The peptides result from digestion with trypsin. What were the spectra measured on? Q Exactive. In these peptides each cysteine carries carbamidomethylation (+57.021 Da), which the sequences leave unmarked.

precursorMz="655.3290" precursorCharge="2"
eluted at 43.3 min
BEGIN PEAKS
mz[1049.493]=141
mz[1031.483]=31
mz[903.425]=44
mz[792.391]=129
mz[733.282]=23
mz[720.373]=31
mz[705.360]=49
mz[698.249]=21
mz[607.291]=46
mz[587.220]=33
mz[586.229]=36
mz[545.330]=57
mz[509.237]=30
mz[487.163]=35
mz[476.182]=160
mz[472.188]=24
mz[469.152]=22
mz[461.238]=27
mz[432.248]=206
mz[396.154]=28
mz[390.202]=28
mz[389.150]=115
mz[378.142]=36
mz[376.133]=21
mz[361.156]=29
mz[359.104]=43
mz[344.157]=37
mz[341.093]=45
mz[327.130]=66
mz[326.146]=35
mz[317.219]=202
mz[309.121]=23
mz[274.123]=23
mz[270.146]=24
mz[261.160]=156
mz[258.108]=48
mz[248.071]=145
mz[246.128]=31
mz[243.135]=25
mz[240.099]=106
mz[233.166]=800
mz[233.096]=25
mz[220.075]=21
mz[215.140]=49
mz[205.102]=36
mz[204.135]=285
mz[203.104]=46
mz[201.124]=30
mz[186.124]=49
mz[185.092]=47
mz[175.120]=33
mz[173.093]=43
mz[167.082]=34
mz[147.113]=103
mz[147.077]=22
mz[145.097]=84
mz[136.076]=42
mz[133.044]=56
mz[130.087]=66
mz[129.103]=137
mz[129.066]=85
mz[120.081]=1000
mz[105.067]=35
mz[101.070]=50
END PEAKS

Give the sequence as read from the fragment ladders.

The precursor ion (m/z 655.3290, charge 2+) has a neutral mass of 1308.643 Da.

For the y series, read from the C-terminus and start from water plus a proton (19.018):
y1 147.113: +128.095 = K
y2 204.135: +57.022 = G
y3 317.219: +113.084 = L/I
y4 432.248: +115.029 = D
y5 545.330: +113.082 = L/I
y6 705.360: +160.030 = C(+57.02)
y7 792.391: +87.031 = S
y9 1049.493: +257.102 = a gap that fits A + W, or C(+57.02) + P, or E + Q (order open)
Delta mass, final y ion to intact peptide (MH+): 260.16 = a gap that fits F + L/I (order open)

For the b series, read from the N-terminus and start from a proton (1.007):
b2 261.160: +260.153 = a gap that fits F + L/I (order open)
b3 390.202: +129.042 = E

Between the cleavages of b 390.202 and y 792.391, by the precursor mass: 128.06 = Q

Sequence with mass gaps: (260.153 Da)EQSCLDLGK. Any L could be I.

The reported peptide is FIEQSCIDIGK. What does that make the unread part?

Gap 260.153 -> FI (260.152)
Its calculated mass is 1308.638 Da, and the precursor gives 1308.643.

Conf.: firm
Ion assignments: 101.070: Q immonium, 120.081: F immonium, 129.103: y1-H2O, 130.087: y1-NH3, 133.044: C(cam) immonium, 147.113: y1, 186.124: y2-H2O, 204.135: y2, 215.140: internal-IE-CO, 220.075: internal-SC-CO, 233.166: a2, 240.099: internal-EQ-H2O, 243.135: internal-IE, 246.128: internal-CI-CO, 248.071: internal-SC, 258.108: internal-EQ, 261.160: b2, 274.123: internal-CI, 317.219: y3, 361.156: internal-SCI, 389.150: internal-CID, 390.202: b3, 432.248: y4, 476.182: internal-SCID, 545.330: y5, 705.360: y6, 792.391: y7, 903.425: y8-NH3, 1031.483: y9-H2O, 1049.493: y9